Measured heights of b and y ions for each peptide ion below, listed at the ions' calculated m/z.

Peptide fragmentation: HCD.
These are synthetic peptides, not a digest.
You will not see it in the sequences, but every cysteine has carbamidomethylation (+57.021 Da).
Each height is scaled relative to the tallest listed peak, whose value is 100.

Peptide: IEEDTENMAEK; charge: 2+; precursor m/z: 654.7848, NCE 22
1195.478; 21 [y10]
1162.457; 3 [b10]
1066.436; 100 [y9]
962.377; 2 [b8]
937.393; 30 [y8]
822.366; 14 [y7]
721.319; 11 [y6]
717.294; 2 [b6]
598.243; 9 [y10 2+]
592.276; 9 [y5]
588.251; 3 [b5]
533.721; 5 [y9 2+]
487.203; 6 [b4]
478.233; 5 [y4]
372.177; 12 [b3]
347.193; 9 [y3]
276.155; 5 [y2]
243.134; 89 [b2]
147.113; 6 [y1]

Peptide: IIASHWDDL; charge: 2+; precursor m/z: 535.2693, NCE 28
956.447; 25 [y8]
938.437; 14 [b8]
843.363; 100 [y7]
823.410; 5 [b7]
772.326; 10 [y6]
708.383; 2 [b6]
685.294; 13 [y5]
548.235; 3 [y4]
522.303; 1 [b5]
469.722; 2 [b8 2+]
298.213; 2 [b3]
247.129; 4 [y2]
227.175; 25 [b2]
132.102; 8 [y1]

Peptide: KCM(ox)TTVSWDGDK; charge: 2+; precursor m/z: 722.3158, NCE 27
1315.529; 60 [y11]
1297.519; 30 [b11]
1155.499; 40 [y10]
1125.470; 47 [b9]
1010.443; 13 [b8]
1008.463; 53 [y9]
907.416; 33 [y8]
824.364; 17 [b7]
806.368; 33 [y7]
737.332; 30 [b6]
707.299; 87 [y6]
658.268; 83 [y11 2+]
649.263; 23 [b11 2+]
620.267; 33 [y5]
436.168; 3 [b3]
434.188; 37 [y4]
319.161; 100 [y3]
289.133; 27 [b2]
262.140; 17 [y2]
147.113; 33 [y1]

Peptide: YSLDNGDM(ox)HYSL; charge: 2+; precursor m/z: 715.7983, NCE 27
1267.526; 28 [y11]
1212.463; 5 [b10]
1180.494; 45 [y10]
1067.410; 77 [y9]
1049.399; 24 [b9]
952.383; 50 [y8]
838.340; 44 [y7]
781.319; 11 [y6]
765.305; 3 [b7]
666.292; 27 [y5]
650.278; 41 [b6]
634.267; 11 [y11 2+]
606.735; 11 [b10 2+]
593.257; 23 [b5]
590.751; 28 [y10 2+]
525.203; 16 [b9 2+]
519.256; 14 [y4]
479.214; 29 [b4]
476.695; 4 [y8 2+]
382.197; 4 [y3]
364.187; 5 [b3]
251.103; 100 [b2]
219.134; 24 [y2]
132.102; 10 [y1]
110.071; 5 [imm(H)]

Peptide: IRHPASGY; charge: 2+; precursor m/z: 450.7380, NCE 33
787.385; 8 [y7]
719.395; 26 [b7]
662.373; 10 [b6]
575.341; 39 [b5]
494.225; 16 [y5]
407.251; 100 [b3]
397.172; 5 [y4]
360.201; 14 [b7 2+]
331.690; 14 [b6 2+]
326.135; 13 [y3]
288.174; 19 [b5 2+]
270.192; 32 [b2]
252.656; 8 [b4 2+]
239.103; 32 [y2]
182.081; 63 [y1]